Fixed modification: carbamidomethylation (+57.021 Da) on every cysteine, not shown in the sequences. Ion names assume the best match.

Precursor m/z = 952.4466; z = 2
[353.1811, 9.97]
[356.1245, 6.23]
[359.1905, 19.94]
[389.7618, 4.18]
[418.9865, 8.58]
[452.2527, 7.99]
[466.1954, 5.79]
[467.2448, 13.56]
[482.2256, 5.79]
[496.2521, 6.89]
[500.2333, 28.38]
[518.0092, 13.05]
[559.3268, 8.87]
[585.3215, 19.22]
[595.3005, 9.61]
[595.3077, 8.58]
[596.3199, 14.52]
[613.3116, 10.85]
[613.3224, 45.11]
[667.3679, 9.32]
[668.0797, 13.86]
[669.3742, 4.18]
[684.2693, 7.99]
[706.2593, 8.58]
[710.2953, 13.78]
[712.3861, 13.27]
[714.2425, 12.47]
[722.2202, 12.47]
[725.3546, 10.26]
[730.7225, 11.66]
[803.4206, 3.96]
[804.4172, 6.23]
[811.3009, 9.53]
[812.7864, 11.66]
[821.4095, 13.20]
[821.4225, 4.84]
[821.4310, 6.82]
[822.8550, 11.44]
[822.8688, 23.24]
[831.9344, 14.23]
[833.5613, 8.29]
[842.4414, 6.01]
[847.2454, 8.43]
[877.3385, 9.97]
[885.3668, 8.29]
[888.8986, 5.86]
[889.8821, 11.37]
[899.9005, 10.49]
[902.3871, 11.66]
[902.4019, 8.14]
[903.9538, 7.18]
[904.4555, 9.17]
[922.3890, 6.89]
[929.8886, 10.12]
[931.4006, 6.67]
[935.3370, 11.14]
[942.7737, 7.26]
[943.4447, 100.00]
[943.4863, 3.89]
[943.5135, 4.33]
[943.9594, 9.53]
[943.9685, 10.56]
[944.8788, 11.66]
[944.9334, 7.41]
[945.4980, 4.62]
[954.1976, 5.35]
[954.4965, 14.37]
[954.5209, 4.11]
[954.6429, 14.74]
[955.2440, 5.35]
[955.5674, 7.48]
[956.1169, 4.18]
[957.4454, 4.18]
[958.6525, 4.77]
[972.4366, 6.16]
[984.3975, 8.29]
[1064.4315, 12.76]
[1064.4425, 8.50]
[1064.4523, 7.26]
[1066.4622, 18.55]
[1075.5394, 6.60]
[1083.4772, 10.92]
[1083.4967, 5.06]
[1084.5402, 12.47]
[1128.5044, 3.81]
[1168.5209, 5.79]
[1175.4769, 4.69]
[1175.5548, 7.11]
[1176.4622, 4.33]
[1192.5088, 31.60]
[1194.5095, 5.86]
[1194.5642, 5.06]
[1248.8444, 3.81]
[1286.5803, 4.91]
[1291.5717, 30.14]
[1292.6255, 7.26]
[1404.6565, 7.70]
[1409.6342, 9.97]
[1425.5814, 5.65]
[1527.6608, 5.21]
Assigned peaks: 359.1905 (y3 +PDK), 496.2521 (y4 +H), 821.4095 (y7 +PVE), 1064.4425 (y8 +Y[Phospho]), 1192.5088 (y9 +Q), 1291.5717 (y10 +V), 1404.6565 (y11 +L), 500.2333 (b4), 613.3224 (b5 +L), 712.3861 (b6 +V), 1083.4772 (b8 +QY[Phospho]), 1175.4769 (y9-NH3), 822.8688 (y13-NH3^2+), 353.1811 (b3-H2O), 482.2256 (b4-H2O), 595.3077 (b5-H2O), 1066.4622 (b8-NH3), 585.3215 (a5), 943.4447 (prec-H2O^2+)
Putative peptide: ELQELVQY[Phospho]PVEHPDK - very high, 99%
Chemical formula: C82H127N20O30P | Monoisotopic mass: 1902.8765 Da | Error: +1.1 ppm | Stretches of unproven order: E1-E4, P9-E11, P13-K15

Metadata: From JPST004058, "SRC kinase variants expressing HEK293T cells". This sample is of Homo sapiens origin. Sample conditions: strain: HEK293T; material: cell lysate; extract: TiO2 phosphopeptide enrichment. Cleavage enzyme: trypsin.